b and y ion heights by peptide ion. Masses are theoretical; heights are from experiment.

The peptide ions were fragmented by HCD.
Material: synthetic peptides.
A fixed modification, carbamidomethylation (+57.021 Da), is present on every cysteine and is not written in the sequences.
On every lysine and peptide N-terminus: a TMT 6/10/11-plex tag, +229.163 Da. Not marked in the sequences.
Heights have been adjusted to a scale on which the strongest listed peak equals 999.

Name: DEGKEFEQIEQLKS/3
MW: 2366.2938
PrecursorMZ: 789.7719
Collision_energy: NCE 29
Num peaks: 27
345.20 260 b1
444.76 90 b4(2+)
463.31 380 y2
474.24 150 b2
509.28 330 b5(2+)
531.26 10 b3
576.39 240 y3
582.82 180 b6(2+)
647.34 609 b7(2+)
704.45 280 y4
711.37 999 b8(2+)
767.91 559 b9(2+)
832.43 440 b10(2+)
833.49 410 y5
888.52 20 b4
896.46 250 b11(2+)
946.58 130 y6
947.54 130 y12(2+)
953.00 130 b12(2+)
1012.06 100 y13(2+)
1017.56 30 b5
1074.64 80 y7
1203.68 30 y8
1293.67 20 b7
1350.75 30 y9
1421.73 20 b8
1534.82 10 b9

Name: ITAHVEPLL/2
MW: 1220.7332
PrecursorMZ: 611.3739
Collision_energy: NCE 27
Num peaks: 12
245.19 110 y2
326.70 170 b4(2+)
342.24 999 y3
376.24 130 b5(2+)
440.76 649 b6(2+)
471.28 70 y4
489.28 390 b7(2+)
515.34 40 b3
545.83 370 b8(2+)
652.40 80 b4
751.47 90 b5
880.51 370 b6

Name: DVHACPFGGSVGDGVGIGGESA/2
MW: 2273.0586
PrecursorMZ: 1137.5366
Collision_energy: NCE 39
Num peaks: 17
177.09 140 y2
345.20 719 b1
420.17 40 y5
444.27 619 b2
581.32 999 b3
590.28 30 y7
652.36 789 b4
678.83 50 b11(2+)
707.34 40 b12(2+)
764.86 100 b13(2+)
793.37 110 b14(2+)
812.39 819 b5
1056.51 90 b7
1113.53 60 b8
1170.56 70 b9
1257.59 60 b10
1356.66 20 b11

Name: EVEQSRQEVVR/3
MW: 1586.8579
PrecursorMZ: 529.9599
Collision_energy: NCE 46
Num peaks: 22
175.12 999 y1
274.19 140 y2
359.21 649 b1
373.26 240 y3
393.73 10 y6(2+)
437.25 30 y7(2+)
458.28 519 b2
479.76 160 b6(2+)
501.28 80 y8(2+)
502.30 190 y4
543.79 100 b7(2+)
565.80 30 y9(2+)
587.32 470 b3
608.31 480 b8(2+)
615.33 110 y10(2+)
630.36 240 y5
657.85 50 b9(2+)
707.38 40 b10(2+)
715.38 170 b4
802.41 70 b5
1130.59 20 y9
1229.66 30 y10

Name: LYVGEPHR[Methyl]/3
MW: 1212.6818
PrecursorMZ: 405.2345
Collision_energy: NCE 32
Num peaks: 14
163.60 40 y2(2+)
189.13 350 y1
212.13 549 y3(2+)
305.16 10 y5(2+)
326.19 340 y2
343.25 599 b1
423.25 949 y3
506.32 999 b2
552.29 50 y4
605.39 170 b3
609.31 260 y5
662.41 410 b4
708.38 10 y6
791.45 80 b5

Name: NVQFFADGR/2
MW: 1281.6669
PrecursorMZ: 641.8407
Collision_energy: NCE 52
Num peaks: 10
175.12 280 y1
232.14 999 y2
344.21 679 b1
347.17 40 y3
418.20 20 y4
443.28 310 b2
565.27 20 y5
571.34 310 b3
712.34 10 y6
718.41 40 b4

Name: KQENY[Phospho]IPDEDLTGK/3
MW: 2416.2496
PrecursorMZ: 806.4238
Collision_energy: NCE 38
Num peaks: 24
294.22 50 b1(2+)
358.25 40 b2(2+)
376.28 180 y1
422.77 120 b3(2+)
433.30 310 y2
479.79 460 b4(2+)
534.34 300 y3
587.43 70 b1
601.30 999 b5(2+)
647.43 240 y4
657.85 420 b6(2+)
706.37 20 b7(2+)
715.49 20 b2
762.46 140 y5
763.89 110 b8(2+)
844.53 20 b3
885.92 100 b10(2+)
891.50 140 y6
958.57 60 b4
1006.53 80 y7
1103.58 539 y8
1201.60 60 b5
1216.66 20 y9
1314.69 40 b6

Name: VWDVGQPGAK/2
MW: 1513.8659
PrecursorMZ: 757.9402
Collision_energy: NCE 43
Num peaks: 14
329.24 589 b1
376.28 290 y1
447.31 100 y2
504.33 110 y3
515.32 140 b2
601.39 999 y4
630.34 839 b3
729.41 120 b4
786.43 230 b5
885.54 70 y7
914.49 130 b6
1000.56 30 y8
1068.57 10 b8
1186.64 30 y9

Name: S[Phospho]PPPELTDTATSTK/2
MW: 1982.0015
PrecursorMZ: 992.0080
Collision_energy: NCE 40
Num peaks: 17
376.28 649 y1
397.17 999 b1
477.32 270 y2
564.36 410 y3
665.40 350 y4
696.87 60 y11(2+)
736.44 220 y5
745.40 340 y12(2+)
793.93 100 y13(2+)
837.49 460 y6
952.51 190 y7
1053.56 190 y8
1166.65 130 y9
1295.69 50 y10
1392.74 220 y11
1489.79 270 y12
1586.85 140 y13

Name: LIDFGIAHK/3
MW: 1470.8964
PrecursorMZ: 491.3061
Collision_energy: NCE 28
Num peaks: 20
257.17 999 y2(2+)
292.69 759 y3(2+)
343.25 50 b1
349.23 100 y4(2+)
376.28 669 y1
377.74 90 y5(2+)
451.28 699 y6(2+)
456.34 50 b2
508.79 10 y7(2+)
513.33 889 y2
548.82 100 b8(2+)
565.33 40 y8(2+)
571.37 639 b3
584.37 470 y3
697.46 20 y4
718.43 60 b4
754.48 20 y5
775.46 799 b5
888.54 270 b6
959.58 250 b7

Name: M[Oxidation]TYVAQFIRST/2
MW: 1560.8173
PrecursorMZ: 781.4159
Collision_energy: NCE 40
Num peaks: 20
120.07 60 y1
207.10 130 y2
363.20 270 y3
376.21 20 y6(2+)
377.21 240 b1
461.26 20 y8(2+)
476.28 160 y4
478.25 100 b2
623.35 140 y5
641.32 180 b3
678.37 30 b9(2+)
740.39 330 b4
751.41 110 y6
811.42 130 b5
822.45 250 y7
921.52 180 y8
939.48 120 b6
1084.58 999 y9
1086.55 40 b7
1185.63 360 y10

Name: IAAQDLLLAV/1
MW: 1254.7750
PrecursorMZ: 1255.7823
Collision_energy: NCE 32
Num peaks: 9
343.25 230 b1
414.29 240 b2
485.33 220 b3
613.39 180 b4
728.41 999 b5
841.50 749 b6
954.58 849 b7
1067.67 450 b8
1138.70 190 b9

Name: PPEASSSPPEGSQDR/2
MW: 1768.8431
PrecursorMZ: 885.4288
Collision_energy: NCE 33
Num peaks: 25
175.12 999 y1
290.15 40 y2
327.22 100 b1
418.20 40 y3
424.28 10 b2
505.24 20 y4
553.32 470 b3
562.26 769 y5
624.36 220 b4
691.30 20 y6
722.32 20 y14(2+)
788.35 60 y7
798.42 200 b6
972.44 110 y9
982.50 40 b8
1059.47 110 y10
1146.50 150 y11
1208.60 270 b10
1217.54 200 y12
1265.62 40 b11
1346.58 30 y13
1352.65 30 b12
1443.63 300 y14
1480.71 20 b13
1595.74 180 b14